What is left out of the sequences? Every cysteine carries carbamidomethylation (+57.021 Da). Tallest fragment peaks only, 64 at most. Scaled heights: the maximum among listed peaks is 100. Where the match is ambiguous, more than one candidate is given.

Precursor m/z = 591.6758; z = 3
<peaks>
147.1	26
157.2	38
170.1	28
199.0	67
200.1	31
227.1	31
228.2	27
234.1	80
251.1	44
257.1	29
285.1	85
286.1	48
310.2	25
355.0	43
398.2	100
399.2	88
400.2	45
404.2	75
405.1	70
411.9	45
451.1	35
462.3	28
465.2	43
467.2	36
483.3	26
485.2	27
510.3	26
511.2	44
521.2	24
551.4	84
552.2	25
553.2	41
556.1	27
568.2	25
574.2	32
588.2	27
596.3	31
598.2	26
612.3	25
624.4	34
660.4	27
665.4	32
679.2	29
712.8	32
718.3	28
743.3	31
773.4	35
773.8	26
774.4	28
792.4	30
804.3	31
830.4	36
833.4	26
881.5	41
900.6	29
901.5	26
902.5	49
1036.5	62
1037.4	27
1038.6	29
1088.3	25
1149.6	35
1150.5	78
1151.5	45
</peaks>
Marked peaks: 147.1 y(1) +K, 234.1 y(2) +S, 404.2 y(4) +GI, 551.4 y(5) +F, 398.2 y(7)²⁺ +MI, 1036.5 y(10) +SGP, 1149.6 y(11) +L, 773.8 y(14)²⁺ +LFH, 830.4 y(15)²⁺ +L, 227.1 b(2) +IL, 624.4 b(5) +LFH, 881.5 b(8) +LSG, 612.3 b(11)²⁺ +PMI, 552.2 y(5) iso1, 1037.4 y(10) iso1
Best match: ILLFHLSGPMIFGISK (99%)
Mods: none
Precursor error: -0.2 ppm
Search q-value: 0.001
Species: Trichodesmium erythraeum
Residues the ladder does not order: L3-H5, S7-G8, M10-I11, G13-I14

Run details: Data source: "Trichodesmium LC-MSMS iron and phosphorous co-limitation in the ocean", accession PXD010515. The sample was obtained from Trichodesmium erythraeum IMS101. Sample details: strain: IMS101. The digest was prepared with trypsin. The mass spectrometer was Orbitrap Fusion. Fragment m/z values are accurate only to about 0.5.